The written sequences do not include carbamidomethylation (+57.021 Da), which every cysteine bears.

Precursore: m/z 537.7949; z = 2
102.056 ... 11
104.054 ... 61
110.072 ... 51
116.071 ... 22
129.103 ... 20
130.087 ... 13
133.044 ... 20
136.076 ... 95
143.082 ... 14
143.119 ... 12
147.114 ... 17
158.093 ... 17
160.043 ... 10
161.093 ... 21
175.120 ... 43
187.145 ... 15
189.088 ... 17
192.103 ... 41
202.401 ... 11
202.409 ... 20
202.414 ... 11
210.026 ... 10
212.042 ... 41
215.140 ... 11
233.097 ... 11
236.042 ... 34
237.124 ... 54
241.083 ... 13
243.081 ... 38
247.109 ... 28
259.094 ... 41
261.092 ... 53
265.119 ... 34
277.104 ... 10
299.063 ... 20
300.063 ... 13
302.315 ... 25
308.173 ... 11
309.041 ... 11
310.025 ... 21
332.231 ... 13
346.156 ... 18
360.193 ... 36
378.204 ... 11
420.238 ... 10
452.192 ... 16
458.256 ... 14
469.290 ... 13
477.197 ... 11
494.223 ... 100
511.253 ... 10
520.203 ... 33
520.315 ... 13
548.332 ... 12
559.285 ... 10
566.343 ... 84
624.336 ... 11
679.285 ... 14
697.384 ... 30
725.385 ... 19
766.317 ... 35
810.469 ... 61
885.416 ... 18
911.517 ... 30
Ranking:
1) YTLMPHGKK: 99%
Mods: none; Chemical formula: C49H79N13O12S; Calculated mass: 1073.5692 Da; Mass error: +5.6 ppm; Cleavages seen: 7 of 8; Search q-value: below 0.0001; Measured neutral mass: 1073.575 Da; Residues whose order the peaks leave open: G7-K8
Fragment matches:
ion	m/z
y1	147.114
y3	332.231
y4	469.290
y5	566.343
y6	697.384
y7	810.469
y8	911.517
b2	265.119
b3	378.204
y1-18	129.103
y1-17	130.087
b2-18	247.109
b3-18	360.193
a2	237.124
PHGK internal	420.238
Imm-M	104.054
Imm-H	110.072
Imm-Y	136.076

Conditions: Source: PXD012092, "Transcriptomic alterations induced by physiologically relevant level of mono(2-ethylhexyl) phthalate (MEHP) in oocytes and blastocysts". The origin of the sample is Bos taurus. Digestion: trypsin. For these measurements the instrument was Q Exactive.